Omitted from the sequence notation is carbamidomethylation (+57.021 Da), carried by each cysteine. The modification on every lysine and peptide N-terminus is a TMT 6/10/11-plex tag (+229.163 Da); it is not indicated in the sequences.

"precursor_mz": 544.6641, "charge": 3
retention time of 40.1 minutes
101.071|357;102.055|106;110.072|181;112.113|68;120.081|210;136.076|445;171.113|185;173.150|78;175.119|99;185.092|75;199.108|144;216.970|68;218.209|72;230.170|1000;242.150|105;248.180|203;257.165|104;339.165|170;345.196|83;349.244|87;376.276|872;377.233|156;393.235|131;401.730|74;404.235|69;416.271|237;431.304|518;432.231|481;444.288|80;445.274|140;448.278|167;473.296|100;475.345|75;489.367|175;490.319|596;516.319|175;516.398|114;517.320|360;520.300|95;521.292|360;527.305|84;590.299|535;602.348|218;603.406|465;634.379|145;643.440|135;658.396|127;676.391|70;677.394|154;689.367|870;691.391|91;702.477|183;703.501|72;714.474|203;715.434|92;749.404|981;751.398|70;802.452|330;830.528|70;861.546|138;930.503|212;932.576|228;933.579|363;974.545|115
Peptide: STGDVIQVINK
Probability: 99%
Calculated mass: 1630.9660 Da
Explained intensity: 39%
Cleavages seen: 8 of 10
Precursor neutral mass: 1630.970 Da
Specificity: one end was not made by the enzyme
Order taken from the database: T2-D4
Marked peaks: 230.170: whole tag, 376.276: y1, 689.367: b5, 490.319: y2, 590.299: b4, 603.406: y3, 101.071: imm Q, 802.452: b6, 930.503: b7, 702.477: y4, 658.396: y10++, 473.296: y2-NH3, 830.528: y5

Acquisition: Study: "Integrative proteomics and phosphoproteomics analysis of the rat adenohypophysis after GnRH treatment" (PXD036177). Sampled organism(s): Rattus norvegicus. Recorded for this sample: material: adenohypophysis; multiplexed conditions: negative control and GnRH (gonadorelin) treated. Digestion of the proteins employed trypsin. The mass spectrometer used was Q Exactive HF, with HCD as the fragmentation method.